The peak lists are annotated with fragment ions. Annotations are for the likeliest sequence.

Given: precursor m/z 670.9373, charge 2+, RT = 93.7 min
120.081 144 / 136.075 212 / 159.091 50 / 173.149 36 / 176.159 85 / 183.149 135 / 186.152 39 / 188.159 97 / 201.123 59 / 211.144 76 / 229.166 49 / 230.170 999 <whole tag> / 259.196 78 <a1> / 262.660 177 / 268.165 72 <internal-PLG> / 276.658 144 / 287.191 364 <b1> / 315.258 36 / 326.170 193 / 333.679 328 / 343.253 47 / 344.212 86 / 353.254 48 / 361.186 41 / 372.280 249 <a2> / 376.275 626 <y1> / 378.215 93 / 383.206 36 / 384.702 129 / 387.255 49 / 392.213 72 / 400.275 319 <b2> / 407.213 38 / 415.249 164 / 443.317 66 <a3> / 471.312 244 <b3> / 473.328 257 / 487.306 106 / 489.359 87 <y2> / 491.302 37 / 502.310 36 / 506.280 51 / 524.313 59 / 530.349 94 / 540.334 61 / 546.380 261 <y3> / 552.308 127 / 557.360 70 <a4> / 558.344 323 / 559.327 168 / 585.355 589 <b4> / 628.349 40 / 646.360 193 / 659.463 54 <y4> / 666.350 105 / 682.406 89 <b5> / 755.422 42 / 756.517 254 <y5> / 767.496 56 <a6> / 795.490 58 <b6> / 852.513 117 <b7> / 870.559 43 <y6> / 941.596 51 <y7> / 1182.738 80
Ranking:
1) [+229.1629]-GIANPLGIK[+229.1629] - very high, 99%
Calculated mass: 1339.8593 Da
Precursor error: +0.5 ppm
Intensity explained: 52%
Bonds covered: 8 of 8
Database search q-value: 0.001

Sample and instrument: Protein cleavage by trypsin. MS2 spectra: HCD, acquired on Q Exactive.